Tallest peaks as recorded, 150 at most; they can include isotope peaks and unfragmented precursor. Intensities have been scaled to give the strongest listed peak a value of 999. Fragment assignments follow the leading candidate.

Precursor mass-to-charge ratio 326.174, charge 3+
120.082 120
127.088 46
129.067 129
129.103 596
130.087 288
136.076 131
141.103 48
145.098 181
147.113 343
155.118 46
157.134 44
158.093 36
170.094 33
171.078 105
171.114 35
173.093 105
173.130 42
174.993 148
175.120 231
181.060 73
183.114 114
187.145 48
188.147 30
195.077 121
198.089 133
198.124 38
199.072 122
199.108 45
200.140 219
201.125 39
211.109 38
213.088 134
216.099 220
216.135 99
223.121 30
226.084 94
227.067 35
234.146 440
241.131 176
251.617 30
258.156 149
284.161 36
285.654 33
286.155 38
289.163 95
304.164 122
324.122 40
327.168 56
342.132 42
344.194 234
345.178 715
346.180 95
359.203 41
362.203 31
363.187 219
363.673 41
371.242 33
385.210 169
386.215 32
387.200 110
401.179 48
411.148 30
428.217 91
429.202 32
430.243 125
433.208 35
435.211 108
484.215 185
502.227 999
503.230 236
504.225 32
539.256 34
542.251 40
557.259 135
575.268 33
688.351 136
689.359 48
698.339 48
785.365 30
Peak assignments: 129.10: y1-H2O | 130.09: y1-NH3 | 147.11: y1 | 173.09: y3-NH3++ | 198.09: int(QS-H2O) | 216.10: int(QS) | 216.14: y2-H2O | 234.15: y2 | 241.13: b2-NH3 | 251.62: b4++ | 258.16: b2 | 344.19: y3-H2O | 345.18: y3-NH3 | 346.18: y3-NH3 isotope | 359.20: a3 | 362.20: y3 | 363.19: b6-H2O++ | 363.67: b6-NH3++ | 387.20: b3 | 401.18: int(RED) | 484.22: b4-H2O | 502.23: b4 | 503.23: b4 isotope
Top hit: TREDLQSK
Confidence: firm, 99%
Explained intensity: 57%
Order taken from the database: T1-R2

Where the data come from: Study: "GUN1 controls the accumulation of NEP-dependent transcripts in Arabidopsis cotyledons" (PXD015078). Origin (species): Arabidopsis thaliana. Sample details: strain: Col-0; genotype: wild type; material: seedlings (cotyledons); treatment: none (no lincomycin); time: 6 days after sowing; extract: soluble protein fraction. Digestion was done with trypsin. Analysis was carried out on Q Exactive.